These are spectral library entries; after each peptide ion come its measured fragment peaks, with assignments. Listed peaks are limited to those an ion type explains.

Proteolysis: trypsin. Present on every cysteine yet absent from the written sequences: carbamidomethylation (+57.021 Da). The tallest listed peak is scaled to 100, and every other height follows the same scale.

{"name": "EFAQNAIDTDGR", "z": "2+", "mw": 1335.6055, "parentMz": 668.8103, "masses": [101.071, 120.081, 175.119, 200.103, 232.140, 249.123, 259.108, 277.118, 314.147, 330.143, 347.170, 448.215, 563.240, 676.326, 747.358, 861.402], "heights": [15, 27, 10, 33, 100, 85, 25, 26, 5, 10, 11, 71, 42, 50, 11, 52], "label": ["imm. Q", "imm. F", "y1", "internal AQ", "y2", "a2", "b2-H2O", "b2", "internal AQN", "b3-H2O", "y3", "y4", "y5", "y6", "y7", "y8"]}
Certainty: firm, 99%

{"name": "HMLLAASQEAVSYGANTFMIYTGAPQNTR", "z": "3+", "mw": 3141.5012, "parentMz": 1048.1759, "masses": [216.098, 226.119, 258.146, 269.105, 566.310, 615.322, 637.347, 686.358, 743.378, 844.431, 852.436, 981.487, 1007.493, 1052.521, 1120.580, 1151.587, 1251.616, 2856.381], "heights": [10, 8, 4, 5, 11, 100, 11, 13, 63, 60, 12, 7, 75, 34, 24, 33, 28, 8], "label": ["internal SQ", "internal PQ", "internal AVS", "b2", "b5", "y5", "b6", "y6", "y7", "y8", "b8", "b9", "y9", "b10", "y10", "b11", "y11", "y27-H2O"]}
Certainty: firm, 99%

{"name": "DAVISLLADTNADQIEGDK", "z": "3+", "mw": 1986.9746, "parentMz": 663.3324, "masses": [147.113, 159.077, 187.072, 258.143, 262.143, 286.141, 296.196, 301.116, 314.208, 319.161, 561.292, 689.348, 804.373, 875.405], "heights": [13, 74, 100, 10, 8, 60, 9, 27, 18, 19, 18, 11, 20, 22], "label": ["y1", "a2", "b2", "a3", "y2", "b3", "internal ISL-H2O", "internal NAD", "internal ISL", "y3", "y5", "y6", "y7", "y8"]}
Certainty: firm, 99%

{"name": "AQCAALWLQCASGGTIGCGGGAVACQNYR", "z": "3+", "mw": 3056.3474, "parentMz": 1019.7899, "masses": [303.112, 343.107, 360.133, 452.227, 502.207, 580.284, 615.285, 740.314, 801.375, 811.349, 910.419, 981.472, 1038.489, 1095.513, 1152.526, 1312.558, 1369.583], "heights": [33, 9, 11, 8, 9, 18, 6, 61, 14, 97, 23, 7, 9, 11, 54, 18, 100], "label": ["internal CAA", "b3-NH3", "b3", "y3", "b5", "y4", "b6", "y5", "b7", "y6", "y7", "y8", "y9", "y10", "y11", "y12", "y13"]}
Certainty: firm, 99%